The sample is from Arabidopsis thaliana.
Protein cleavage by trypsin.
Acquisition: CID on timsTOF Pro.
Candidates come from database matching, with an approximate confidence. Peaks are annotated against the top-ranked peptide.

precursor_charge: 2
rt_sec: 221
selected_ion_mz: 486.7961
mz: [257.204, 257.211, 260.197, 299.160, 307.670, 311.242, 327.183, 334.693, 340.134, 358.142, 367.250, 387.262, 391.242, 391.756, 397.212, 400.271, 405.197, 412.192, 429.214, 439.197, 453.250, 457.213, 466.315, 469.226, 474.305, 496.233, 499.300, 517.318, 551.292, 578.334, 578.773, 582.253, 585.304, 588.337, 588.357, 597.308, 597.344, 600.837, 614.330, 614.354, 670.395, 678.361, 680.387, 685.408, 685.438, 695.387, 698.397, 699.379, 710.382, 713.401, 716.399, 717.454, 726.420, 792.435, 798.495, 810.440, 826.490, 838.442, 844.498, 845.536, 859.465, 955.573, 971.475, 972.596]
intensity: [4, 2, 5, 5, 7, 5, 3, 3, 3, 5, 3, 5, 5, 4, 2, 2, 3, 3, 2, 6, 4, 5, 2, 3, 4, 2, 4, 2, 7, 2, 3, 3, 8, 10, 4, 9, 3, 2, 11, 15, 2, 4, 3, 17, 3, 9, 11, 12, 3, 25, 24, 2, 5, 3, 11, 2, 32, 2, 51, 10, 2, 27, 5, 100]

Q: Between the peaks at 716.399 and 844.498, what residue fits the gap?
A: A residue mass of 128.095, that of lysine (K), matches the observed gap of 128.099.

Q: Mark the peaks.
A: 257.20 b2, 260.20 y2, 299.16 b5-NH3++, 307.67 b5++, 358.14 internal QND, 367.25 b3-H2O, 474.31 y4, 499.30 b4, 588.34 y5, 597.31 b5-NH3, 614.33 b5, 685.41 a6, 695.39 b6-H2O, 698.40 y6-H2O, 699.38 y6-NH3, 713.40 b6, 716.40 y6, 798.50 a7, 826.49 b7, 844.50 y7, 972.60 precursor

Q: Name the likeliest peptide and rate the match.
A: KKQNDVLK, probability 99%

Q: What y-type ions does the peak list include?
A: y2, y4, y5, y6 and y7.

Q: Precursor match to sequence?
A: The deviation from the calculated m/z of 486.7955 is +1.3 ppm.

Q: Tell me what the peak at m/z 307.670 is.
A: The ion b5++ accounts for m/z 307.670: the first 5 residues (KKQND), charge 2+.